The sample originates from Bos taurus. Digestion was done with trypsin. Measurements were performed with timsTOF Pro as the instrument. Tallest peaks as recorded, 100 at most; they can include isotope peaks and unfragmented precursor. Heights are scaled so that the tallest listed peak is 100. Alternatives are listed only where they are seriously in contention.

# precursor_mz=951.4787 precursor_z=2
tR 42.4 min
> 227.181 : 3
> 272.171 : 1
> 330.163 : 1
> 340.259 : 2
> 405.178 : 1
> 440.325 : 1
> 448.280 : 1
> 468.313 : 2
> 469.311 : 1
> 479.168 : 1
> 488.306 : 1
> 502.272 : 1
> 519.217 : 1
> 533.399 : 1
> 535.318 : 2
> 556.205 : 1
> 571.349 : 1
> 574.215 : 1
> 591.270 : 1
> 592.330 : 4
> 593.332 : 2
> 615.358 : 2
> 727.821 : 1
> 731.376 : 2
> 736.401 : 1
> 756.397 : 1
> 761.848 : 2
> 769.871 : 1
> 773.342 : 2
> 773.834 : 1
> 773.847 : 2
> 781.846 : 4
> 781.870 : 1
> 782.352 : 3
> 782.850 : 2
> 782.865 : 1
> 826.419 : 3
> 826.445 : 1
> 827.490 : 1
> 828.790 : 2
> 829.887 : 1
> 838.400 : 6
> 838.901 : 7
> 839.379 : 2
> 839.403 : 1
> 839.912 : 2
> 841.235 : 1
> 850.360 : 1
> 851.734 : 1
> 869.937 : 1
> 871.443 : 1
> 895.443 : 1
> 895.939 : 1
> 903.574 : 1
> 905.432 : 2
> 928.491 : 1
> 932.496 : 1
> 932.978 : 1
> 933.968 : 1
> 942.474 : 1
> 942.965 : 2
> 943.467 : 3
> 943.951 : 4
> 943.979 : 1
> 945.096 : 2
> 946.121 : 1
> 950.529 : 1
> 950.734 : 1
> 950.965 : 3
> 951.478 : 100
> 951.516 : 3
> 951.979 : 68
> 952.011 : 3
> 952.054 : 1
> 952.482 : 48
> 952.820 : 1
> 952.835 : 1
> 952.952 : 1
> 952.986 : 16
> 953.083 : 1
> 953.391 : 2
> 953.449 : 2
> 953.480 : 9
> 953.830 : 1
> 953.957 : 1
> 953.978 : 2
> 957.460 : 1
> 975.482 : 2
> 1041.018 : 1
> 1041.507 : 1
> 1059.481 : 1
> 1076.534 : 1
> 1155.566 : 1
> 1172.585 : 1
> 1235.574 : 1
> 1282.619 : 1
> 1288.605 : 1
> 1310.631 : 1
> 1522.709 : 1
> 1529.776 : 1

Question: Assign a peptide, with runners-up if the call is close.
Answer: LLLQM(+15.99)DSSATAYGSTISK
Conf.: confident

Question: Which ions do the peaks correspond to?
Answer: 951.478 (parent++), 951.979 (parent++ iso1), 952.482 (parent++ iso2), 838.901 (y16++ iso1), 838.400 (y16++), 592.330 (y6), 781.846 (y15++), 943.467 (parent-NH3++ iso1), 826.419 (y8), 782.352 (y15++ iso1), 593.332 (y6 iso1), 975.482 (b9), 773.847 (y15-NH3++ iso1), 782.850 (y15++ iso2), 340.259 (b3), 773.342 (y15-NH3++), 942.965 (parent-NH3++), 615.358 (b5), 535.318 (y5), 468.313 (b4), 448.280 (y4), 1155.566 (y12-NH3), 1310.631 (b12), 942.474 (parent-H2O++), 839.403 (y16++ iso2), 957.460 (b9-H2O), 1172.585 (y12), 1076.534 (b10), 440.325 (a4), 829.887 (y16-NH3++), 502.272 (int(LLQM(+15.99)))